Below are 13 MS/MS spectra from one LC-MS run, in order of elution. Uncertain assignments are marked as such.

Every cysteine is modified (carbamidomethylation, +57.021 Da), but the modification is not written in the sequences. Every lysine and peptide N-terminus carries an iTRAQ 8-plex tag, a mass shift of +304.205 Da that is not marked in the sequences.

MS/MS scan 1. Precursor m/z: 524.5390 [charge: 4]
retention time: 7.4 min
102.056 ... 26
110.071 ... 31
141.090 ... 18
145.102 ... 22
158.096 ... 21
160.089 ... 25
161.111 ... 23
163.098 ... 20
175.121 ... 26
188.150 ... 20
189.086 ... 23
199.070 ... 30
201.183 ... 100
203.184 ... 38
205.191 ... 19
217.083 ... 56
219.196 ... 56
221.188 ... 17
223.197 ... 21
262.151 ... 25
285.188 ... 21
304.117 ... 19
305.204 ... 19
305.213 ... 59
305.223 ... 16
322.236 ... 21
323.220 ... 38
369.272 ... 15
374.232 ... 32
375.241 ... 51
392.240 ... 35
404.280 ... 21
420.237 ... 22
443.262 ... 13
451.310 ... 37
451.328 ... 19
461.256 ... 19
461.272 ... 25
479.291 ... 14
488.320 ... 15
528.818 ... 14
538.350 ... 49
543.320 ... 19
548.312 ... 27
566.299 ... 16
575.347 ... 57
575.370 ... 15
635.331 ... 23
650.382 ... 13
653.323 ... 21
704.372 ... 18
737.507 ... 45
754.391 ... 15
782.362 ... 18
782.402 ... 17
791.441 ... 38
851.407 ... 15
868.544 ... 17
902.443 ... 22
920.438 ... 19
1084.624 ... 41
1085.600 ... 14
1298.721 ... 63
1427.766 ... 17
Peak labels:
y1 +K	451.310
y2 +S	538.350
b1 +K	737.507
b2 +M	868.544
b4 +SE	1084.624
b6 +VD	1298.721
b7 +E	1427.766
imm E	102.056
intact tag	305.213
Peptide: KMSEVDEESK selected as M+1 (prob. 99%)
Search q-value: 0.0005

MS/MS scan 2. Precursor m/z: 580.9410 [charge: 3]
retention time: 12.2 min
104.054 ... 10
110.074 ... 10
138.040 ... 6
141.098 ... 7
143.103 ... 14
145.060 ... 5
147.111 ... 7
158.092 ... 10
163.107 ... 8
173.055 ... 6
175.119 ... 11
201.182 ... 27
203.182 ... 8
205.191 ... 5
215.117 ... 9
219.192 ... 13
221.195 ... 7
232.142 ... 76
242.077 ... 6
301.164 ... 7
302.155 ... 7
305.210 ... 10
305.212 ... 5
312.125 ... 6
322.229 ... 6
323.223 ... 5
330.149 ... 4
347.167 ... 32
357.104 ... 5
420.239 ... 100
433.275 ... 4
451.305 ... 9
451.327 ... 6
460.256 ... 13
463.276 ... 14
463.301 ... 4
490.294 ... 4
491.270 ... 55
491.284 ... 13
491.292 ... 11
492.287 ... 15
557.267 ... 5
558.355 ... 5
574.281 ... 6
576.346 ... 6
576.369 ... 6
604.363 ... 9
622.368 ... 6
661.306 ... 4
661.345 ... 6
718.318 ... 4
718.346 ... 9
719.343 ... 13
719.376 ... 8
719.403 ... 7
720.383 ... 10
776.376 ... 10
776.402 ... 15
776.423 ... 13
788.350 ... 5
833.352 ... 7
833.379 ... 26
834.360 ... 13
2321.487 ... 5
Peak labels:
y1 +R	175.119
y2 +G	232.142
y3 +D	347.167
y4 +L	460.256
y7 +GSN	718.346
y8 +N[Deamidated]	833.379
b1 +D	420.239
b2 +A	491.270
b3 +I	604.363
b4 +D	719.376
b5 +G	776.402
y1-NH3	158.092
y2-NH3	215.117
y5-NH3	557.267
a2	463.276
a3	576.369
internal-GS	145.060
internal-DG	173.055
imm M	104.054
intact tag	305.212
b4 isotope	720.383
Peptide: DAIDGMN[Deamidated]GSNLDGR selected as M+1 (prob. 85%); alternatively DAIDGMNGSN[Deamidated]LDGR selected as M+1 (prob. 5%)

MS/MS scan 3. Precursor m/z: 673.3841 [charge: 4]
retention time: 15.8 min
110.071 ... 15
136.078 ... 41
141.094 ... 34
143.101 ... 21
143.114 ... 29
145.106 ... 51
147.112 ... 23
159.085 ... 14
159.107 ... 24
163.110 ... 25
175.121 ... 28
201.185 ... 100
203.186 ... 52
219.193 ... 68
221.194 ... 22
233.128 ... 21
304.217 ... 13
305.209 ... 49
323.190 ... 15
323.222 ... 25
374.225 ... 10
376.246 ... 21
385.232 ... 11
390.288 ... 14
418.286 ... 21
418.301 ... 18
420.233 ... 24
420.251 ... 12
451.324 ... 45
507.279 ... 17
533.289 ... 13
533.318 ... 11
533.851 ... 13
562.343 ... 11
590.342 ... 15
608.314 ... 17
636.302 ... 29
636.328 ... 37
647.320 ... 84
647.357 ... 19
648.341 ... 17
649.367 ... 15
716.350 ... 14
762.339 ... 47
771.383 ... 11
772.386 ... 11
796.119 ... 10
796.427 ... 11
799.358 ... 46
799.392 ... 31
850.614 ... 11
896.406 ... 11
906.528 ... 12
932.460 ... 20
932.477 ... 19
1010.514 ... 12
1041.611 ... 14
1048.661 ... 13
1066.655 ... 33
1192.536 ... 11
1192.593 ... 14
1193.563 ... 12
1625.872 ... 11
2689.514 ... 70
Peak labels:
y1 +R	175.121
y4 +MNL	533.289
y6 +GG	647.320
y9 +GIN[Deamidated]	932.460
y11 +PY	1192.593
b1 +I	418.301
b2 +K	850.614
b4 +TD	1066.655
b4 2+	533.851
b4-H2O	1048.661
imm Y	136.078
Peptide: IKTDKPYGIN[Deamidated]GGMNLR (prob. 85%); alternatively something else (prob. 15%)
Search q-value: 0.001

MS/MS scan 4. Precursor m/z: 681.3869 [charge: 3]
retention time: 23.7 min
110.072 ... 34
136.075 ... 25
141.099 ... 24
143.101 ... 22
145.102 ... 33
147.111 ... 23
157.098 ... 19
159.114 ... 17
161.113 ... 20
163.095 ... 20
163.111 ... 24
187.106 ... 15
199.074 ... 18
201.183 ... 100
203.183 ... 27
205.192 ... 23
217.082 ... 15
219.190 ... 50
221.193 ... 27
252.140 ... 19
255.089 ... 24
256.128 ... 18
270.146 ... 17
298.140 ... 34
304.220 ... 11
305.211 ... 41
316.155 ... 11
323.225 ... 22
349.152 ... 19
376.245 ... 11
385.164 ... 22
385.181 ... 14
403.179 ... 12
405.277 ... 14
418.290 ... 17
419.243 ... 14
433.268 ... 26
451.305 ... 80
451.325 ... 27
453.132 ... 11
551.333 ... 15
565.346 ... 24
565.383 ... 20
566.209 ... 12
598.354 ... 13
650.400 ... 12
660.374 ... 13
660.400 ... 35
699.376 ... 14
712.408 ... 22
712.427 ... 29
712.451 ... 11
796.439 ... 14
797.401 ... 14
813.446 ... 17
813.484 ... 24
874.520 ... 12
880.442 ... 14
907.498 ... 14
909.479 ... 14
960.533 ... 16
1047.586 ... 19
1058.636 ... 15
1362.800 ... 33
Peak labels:
y1 +K	451.325
y2 +M[Oxidation]	598.354
b2 +GA	433.268
b4 +LN	660.400
b6 +LT	874.520
y12-NH3 2+	796.439
a2	405.277
intact tag	305.211
Peptide: GALNLTGQLGDVM[Oxidation]K selected as M+1 (prob. 40%); alternatively something else (prob. 60%)

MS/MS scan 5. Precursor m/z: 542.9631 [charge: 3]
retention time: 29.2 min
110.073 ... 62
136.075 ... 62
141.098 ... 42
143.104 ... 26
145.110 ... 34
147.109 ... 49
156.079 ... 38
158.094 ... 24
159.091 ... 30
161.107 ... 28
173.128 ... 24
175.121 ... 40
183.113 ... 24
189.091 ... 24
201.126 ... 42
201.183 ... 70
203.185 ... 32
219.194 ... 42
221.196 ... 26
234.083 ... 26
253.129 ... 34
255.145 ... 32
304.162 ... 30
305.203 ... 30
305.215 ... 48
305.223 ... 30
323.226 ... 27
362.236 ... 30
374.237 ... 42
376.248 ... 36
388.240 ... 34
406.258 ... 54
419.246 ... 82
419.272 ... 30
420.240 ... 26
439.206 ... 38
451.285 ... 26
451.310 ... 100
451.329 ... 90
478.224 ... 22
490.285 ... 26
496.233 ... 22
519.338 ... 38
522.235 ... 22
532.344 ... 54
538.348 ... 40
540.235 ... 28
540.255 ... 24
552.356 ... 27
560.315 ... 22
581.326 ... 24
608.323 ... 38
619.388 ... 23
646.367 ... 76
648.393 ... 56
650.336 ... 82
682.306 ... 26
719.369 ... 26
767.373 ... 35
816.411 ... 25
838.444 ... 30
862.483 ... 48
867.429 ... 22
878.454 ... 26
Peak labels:
y1 +R	175.121
y3 +FP	419.246
y6 +GSS	650.336
y8 +DL	878.454
b1 +T	406.258
b2 +I	519.338
b3 +E	648.393
b5 +VD	862.483
y1-NH3	158.094
y2-NH3	255.145
intact tag	305.215
Peptide: TIEVDLGSSFPR selected as M+2 (prob. 99%)
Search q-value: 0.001

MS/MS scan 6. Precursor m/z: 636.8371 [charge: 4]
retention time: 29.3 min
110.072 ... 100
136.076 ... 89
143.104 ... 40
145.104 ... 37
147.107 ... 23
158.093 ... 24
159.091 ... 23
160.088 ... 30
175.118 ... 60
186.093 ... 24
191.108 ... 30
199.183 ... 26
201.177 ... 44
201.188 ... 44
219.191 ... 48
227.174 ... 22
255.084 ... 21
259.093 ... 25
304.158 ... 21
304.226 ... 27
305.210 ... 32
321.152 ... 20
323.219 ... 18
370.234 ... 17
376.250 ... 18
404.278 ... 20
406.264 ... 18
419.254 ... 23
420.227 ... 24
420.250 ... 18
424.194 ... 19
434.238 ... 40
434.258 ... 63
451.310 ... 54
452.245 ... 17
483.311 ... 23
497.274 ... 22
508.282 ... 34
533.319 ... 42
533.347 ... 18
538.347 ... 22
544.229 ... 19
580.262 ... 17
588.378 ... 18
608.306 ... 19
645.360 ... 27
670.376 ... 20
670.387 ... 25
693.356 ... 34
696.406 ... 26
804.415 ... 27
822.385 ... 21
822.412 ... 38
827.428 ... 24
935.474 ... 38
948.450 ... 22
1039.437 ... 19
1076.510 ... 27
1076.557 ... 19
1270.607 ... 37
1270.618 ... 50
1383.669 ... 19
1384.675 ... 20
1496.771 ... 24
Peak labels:
y1 +R	175.118
y4 +GIY	508.282
y6 +GQ	693.356
y7 +E	822.412
y8 +L	935.474
b1 +E	434.258
b2 +V	533.319
b3 +H	670.387
b5 +YN[Deamidated]	948.450
b6 +Q	1076.510
b8 +HG	1270.607
b9 +L	1383.669
b10 +L	1496.771
y1-NH3	158.093
y2-NH3	321.152
y3-NH3	434.238
y7-H2O	804.415
a1	406.264
imm H	110.072
imm Y	136.076
intact tag	305.210
b9 isotope	1384.675
Peptide: EVHYN[Deamidated]QHGLLLLEGQGIYR (prob. 85%); alternatively EVHYNQ[Deamidated]HGLLLLEGQGIYR (prob. 10%)
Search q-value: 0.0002

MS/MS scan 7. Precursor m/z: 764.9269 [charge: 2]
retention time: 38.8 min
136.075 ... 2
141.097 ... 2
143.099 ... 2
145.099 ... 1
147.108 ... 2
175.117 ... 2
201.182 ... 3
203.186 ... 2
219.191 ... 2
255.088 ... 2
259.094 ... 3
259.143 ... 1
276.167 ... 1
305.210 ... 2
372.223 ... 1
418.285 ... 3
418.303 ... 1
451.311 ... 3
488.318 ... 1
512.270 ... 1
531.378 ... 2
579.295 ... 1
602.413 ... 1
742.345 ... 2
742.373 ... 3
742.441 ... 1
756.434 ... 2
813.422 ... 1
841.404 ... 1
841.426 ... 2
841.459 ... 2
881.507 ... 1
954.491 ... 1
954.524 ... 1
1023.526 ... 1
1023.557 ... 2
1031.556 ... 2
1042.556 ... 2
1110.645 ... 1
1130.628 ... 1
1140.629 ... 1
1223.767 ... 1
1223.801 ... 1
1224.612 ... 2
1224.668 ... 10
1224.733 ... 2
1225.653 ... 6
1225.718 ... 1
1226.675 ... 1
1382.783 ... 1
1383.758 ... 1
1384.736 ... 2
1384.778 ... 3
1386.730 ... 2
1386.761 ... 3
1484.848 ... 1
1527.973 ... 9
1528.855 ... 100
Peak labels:
y1 +R	175.117
y2 +T	276.167
y4 +VL	488.318
b3 +Q[Ammonia-loss]YY	742.373
b4 +V	841.426
b5 +L	954.524
b7 +SV	1140.629
y2-NH3	259.143
y3-NH3	372.223
b6-H2O	1023.557
p-NH3 2+	756.434
imm Y	136.075
Peptide: Q[Ammonia-loss]YYVLSVLTR (prob. 40%); alternatively something else (prob. 60%)

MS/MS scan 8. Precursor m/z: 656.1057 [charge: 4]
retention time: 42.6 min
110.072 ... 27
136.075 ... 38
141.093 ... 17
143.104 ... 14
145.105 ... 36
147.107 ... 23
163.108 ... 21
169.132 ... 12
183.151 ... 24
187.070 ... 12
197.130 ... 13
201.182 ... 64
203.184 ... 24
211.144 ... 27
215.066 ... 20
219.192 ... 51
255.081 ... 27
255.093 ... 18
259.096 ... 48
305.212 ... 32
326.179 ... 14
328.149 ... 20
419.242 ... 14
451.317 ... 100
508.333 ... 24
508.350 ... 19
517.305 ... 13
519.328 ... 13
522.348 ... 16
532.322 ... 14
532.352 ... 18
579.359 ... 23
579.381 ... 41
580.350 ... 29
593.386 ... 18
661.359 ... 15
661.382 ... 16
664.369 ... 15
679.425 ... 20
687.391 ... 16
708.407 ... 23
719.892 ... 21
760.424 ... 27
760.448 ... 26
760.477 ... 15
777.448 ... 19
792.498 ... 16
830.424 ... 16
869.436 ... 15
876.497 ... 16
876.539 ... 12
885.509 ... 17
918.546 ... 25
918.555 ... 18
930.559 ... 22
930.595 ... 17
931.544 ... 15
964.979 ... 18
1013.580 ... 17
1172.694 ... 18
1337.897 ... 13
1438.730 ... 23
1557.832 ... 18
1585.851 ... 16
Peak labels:
y1 +K	451.317
y2 +G	508.333
y3 +A	579.381
b3 +EMV	664.369
b4 +I	777.448
b6 +VH	1013.580
b10 2+	719.892
b11 +F	1585.851
b14 2+ +LDD	964.979
imm H	110.072
intact tag	305.212
Peptide: EMVIVHPDVNFLDDIAGK selected as M+1 (prob. 99%)
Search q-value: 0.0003

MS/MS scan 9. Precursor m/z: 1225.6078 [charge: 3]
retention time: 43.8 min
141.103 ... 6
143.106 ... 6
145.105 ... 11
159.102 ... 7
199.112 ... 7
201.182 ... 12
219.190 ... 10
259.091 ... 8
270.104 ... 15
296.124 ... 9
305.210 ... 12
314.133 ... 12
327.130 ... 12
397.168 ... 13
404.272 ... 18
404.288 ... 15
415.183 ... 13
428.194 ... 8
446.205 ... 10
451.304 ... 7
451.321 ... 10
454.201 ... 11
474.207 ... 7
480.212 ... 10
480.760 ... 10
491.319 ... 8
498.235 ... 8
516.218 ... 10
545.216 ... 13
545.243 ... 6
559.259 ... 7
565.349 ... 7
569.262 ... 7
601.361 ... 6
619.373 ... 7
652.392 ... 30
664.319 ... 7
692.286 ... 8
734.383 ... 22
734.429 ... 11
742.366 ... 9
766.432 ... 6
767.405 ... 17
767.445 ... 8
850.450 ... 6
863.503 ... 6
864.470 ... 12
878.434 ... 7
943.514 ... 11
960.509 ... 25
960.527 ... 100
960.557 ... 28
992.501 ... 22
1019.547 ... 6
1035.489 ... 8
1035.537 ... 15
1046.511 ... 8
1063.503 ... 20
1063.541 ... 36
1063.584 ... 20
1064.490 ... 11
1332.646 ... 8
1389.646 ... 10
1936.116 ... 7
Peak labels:
y1 +K	451.321
y4 +SGG	652.392
y5 +N	766.432
y6 +P	863.503
y7 +P	960.527
b1 +V	404.288
b2 +S	491.319
b3 +Q	619.373
b7	992.501
b8 +A	1063.541
b11 +PGD	1332.646
b12 +G	1389.646
y7-NH3	943.514
b3-H2O	601.361
b8-NH3	1046.511
a8	1035.537
internal-PGDG	327.130
internal-PTDT	415.183
internal-PGDGFA	545.243
Peptide: VSQN[Deamidated]GSNAPGDGFAFFIAPTDTTIPPNSGGK selected as M+1 (prob. 90%)

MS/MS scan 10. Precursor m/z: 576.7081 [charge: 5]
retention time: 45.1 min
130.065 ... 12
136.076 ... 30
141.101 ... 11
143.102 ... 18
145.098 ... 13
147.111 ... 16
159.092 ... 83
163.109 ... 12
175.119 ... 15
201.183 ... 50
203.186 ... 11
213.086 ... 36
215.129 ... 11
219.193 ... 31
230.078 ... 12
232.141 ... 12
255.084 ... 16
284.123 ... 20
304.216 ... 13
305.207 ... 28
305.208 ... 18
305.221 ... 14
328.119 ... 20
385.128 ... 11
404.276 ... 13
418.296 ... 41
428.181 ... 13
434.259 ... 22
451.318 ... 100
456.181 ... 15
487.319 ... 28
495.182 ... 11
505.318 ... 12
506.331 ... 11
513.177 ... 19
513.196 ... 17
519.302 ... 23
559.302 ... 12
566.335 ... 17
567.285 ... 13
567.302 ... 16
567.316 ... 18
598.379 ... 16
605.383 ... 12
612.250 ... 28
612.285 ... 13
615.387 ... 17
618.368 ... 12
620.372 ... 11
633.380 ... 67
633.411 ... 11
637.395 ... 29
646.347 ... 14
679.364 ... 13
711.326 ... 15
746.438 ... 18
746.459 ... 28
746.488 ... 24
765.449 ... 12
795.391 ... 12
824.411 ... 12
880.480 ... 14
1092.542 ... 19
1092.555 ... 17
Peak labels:
y1 +K	451.318
y2 +W	637.395
y4 +GA	765.449
y5 +D	880.480
y7 +PD	1092.555
b1 +L	418.296
b2 +S	505.318
b3 +Q	633.380
b4 +L	746.459
y2-NH3	620.372
b2-H2O	487.319
b3-H2O	615.387
a3	605.383
internal-PDA	284.123
imm W	159.092
intact tag	305.208
Peptide: LSQLPDAN[Deamidated]NVVIAFPDDGAWK (prob. 50%); alternatively LSQLPDANN[Deamidated]VVIAFPDDGAWK (prob. 35%); alternatively something else (prob. 15%)

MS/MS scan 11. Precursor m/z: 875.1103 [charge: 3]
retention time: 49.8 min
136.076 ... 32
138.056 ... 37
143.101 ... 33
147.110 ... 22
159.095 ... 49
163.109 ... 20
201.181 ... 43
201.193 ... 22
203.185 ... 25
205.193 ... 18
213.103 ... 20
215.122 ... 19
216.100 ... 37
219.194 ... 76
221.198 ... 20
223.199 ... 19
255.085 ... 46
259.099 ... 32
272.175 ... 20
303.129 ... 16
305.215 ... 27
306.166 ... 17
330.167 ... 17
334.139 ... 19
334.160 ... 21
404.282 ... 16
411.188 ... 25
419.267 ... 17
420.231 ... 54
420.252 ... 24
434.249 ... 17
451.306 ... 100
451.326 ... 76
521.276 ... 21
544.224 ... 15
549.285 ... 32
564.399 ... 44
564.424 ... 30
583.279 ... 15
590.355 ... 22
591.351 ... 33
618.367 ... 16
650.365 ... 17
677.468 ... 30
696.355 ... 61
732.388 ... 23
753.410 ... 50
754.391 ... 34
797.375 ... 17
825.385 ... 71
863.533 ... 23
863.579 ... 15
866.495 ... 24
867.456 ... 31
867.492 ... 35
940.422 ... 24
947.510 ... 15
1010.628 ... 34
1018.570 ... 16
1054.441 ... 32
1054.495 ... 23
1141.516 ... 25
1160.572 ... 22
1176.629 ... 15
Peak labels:
y1 +K	451.326
y2 +L	564.399
y4 +WL	863.579
y5 +F	1010.628
b2 +DE	549.285
b3 +F	696.355
b4 +E	825.385
b5 +N[Deamidated]	940.422
b7 +NS	1141.516
internal-SSQ	303.129
imm W	159.095
intact tag	305.215
Peptide: DEFEN[Deamidated]NSGSSQIFWLLK (prob. 90%); alternatively DEFENN[Deamidated]SGSSQIFWLLK (prob. 5%)
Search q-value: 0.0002

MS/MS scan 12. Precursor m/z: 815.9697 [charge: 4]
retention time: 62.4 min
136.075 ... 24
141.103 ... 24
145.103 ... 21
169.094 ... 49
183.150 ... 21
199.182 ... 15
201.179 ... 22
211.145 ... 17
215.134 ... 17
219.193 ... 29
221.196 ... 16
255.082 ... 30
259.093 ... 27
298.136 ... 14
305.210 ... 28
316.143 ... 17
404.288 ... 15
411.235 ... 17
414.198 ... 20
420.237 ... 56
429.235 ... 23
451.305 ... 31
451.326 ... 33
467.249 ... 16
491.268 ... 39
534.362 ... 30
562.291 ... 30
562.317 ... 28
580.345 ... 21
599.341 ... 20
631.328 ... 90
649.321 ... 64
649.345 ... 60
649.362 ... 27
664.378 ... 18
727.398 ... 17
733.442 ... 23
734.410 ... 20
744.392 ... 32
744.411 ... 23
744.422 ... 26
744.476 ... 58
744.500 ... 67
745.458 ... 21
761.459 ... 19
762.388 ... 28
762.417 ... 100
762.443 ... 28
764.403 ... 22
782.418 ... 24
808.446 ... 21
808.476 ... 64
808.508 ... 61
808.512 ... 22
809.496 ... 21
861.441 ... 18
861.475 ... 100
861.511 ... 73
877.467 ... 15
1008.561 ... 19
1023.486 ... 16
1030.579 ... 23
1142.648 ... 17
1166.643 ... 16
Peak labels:
y1 +K	451.326
y4 +PLM[Oxidation]	808.476
b1 +D	420.237
b2 +A	491.268
b3 +A	562.317
b4 +S	649.345
b5 +I	762.417
b6 +V	861.511
y2-H2O	580.345
y11-H2O 2+	744.476
b4-H2O	631.328
b5-H2O	744.422
internal-QGID	414.198
internal-IDSL	429.235
intact tag	305.210
Peptide: DAASIVPAIQGIDSLIILTSAVPLM[Oxidation]K (prob. 85%); alternatively something else (prob. 15%)
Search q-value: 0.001

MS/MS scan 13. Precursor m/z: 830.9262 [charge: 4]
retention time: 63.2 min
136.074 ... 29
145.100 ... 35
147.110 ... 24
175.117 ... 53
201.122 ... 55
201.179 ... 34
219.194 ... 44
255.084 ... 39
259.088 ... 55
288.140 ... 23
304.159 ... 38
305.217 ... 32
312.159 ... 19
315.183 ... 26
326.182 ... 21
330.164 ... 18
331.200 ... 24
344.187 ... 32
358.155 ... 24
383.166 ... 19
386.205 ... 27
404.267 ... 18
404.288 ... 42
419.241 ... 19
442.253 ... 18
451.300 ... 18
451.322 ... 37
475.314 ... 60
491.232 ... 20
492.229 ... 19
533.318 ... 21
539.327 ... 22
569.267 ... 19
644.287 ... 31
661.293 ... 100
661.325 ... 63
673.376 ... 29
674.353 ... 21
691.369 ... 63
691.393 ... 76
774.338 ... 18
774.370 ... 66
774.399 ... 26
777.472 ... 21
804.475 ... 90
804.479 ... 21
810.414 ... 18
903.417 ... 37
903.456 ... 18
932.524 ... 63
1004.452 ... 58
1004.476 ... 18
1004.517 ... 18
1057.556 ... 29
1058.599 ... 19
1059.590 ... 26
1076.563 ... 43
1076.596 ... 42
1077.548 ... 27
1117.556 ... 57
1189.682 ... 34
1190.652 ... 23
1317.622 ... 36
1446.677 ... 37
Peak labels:
y1 +R	175.117
y2 +E	304.159
y5 +PME	661.293
y6 +L	774.370
y7 +E	903.417
y8 +T	1004.476
y9 +L	1117.556
y11 +AE	1317.622
y12 +E	1446.677
b1 +V	404.288
b2 +A	475.314
b4 +SE	691.393
b5 +L	804.475
b6 +Q	932.524
b8 +SG	1076.596
b9 +I	1189.682
b4-H2O	673.376
b8-H2O	1058.599
internal-VT	201.122
internal-SEL	330.164
Peptide: VASELQSGIVTVSAQVEAELTELPMEER selected as M+1 (prob. 95%)
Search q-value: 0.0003

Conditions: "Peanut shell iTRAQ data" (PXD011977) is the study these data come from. Sample: Arachis hypogaea. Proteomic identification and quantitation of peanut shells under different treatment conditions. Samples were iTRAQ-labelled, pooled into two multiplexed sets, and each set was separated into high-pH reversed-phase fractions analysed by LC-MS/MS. Digestion enzyme: trypsin. Mass spectrometer: TripleTOF 5600.